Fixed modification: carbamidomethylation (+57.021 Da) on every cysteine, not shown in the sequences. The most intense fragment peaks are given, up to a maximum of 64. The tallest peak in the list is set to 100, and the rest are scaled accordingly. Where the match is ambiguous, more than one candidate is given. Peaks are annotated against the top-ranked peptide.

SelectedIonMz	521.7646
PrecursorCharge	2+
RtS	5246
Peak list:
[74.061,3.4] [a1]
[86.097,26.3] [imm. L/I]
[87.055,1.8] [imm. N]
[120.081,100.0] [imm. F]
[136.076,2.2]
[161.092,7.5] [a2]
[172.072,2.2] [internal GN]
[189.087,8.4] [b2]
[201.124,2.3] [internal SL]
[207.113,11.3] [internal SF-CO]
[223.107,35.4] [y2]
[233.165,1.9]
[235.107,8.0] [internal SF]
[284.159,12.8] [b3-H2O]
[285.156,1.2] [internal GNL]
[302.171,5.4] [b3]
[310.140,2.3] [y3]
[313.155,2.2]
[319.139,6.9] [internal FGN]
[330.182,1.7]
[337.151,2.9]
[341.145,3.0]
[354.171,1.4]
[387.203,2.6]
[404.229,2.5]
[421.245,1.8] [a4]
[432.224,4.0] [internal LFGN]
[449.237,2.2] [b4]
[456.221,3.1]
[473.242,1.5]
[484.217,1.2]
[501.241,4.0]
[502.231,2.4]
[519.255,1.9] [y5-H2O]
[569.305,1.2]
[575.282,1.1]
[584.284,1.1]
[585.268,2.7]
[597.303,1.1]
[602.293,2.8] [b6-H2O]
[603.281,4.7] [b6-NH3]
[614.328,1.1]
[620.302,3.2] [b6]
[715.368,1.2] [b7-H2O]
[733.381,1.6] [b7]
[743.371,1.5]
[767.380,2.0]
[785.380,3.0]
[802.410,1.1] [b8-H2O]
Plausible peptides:
1) TSLFGNLSFG - almost certain
PTMs: none | Chemical formula: C48H71N11O15 | Intensity explained: 85% | Backbone bonds with an ion: 6 of 9 | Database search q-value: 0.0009 | Taxon: Sordaria macrospora | Residues the ladder does not order: T1-S2, G5-N6, F9-G10

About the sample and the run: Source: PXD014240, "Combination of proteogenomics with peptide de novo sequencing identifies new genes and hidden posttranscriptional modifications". The sample was obtained from Sordaria macrospora. Proteolytic enzyme: trypsin.